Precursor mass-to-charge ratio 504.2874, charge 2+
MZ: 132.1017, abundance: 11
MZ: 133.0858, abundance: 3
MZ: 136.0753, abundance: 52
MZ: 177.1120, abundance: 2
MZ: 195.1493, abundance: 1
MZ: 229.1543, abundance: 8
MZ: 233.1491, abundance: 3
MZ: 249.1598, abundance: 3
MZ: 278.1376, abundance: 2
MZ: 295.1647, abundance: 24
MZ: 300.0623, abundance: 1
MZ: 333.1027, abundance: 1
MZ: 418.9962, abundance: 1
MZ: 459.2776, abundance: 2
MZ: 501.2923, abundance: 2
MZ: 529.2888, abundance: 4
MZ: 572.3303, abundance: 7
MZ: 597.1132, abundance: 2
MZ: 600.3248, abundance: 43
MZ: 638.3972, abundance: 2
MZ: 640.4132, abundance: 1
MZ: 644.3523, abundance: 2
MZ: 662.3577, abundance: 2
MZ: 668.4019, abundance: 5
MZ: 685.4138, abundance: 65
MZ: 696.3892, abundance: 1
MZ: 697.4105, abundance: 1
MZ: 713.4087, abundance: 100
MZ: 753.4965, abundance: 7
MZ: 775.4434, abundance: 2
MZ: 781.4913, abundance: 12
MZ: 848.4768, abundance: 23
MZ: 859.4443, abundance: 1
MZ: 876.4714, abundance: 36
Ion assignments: 713.4087 is b7, 685.4138 is a7, 136.0753 is imm. Y, 600.3248 is b6, 876.4714 is b8, 295.1647 is y2, 848.4768 is a8, 132.1017 is y1, 572.3303 is a6, 529.2888 is b5, 501.2923 is a5, 859.4443 is b8-NH3
Candidates:
1. RPGAFAIYL | 98%
Calculated monoisotopic mass: 1006.5600 Da
Share of listed intensity explained: 85%
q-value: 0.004
Protein match: Ribonucleoside-diphosphate reductase large subunit (RRM1, P23921)
Species: Homo sapiens
Observed mass: 1006.560 Da

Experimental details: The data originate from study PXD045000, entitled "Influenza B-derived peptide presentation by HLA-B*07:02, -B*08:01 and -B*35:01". The sample under study is from Homo sapiens. Recorded for this sample: strain: C1R.B*07:02; material: B-lymphoblastoid cells; genotype: transfected with HLA-B*07:02; treatment: uninfected; extract: HLA class I peptides immunopurified with W6/32 antibody; fraction: pool 1. Proteolytic digestion was not part of the sample preparation. Acquisition instrument: Q Exactive.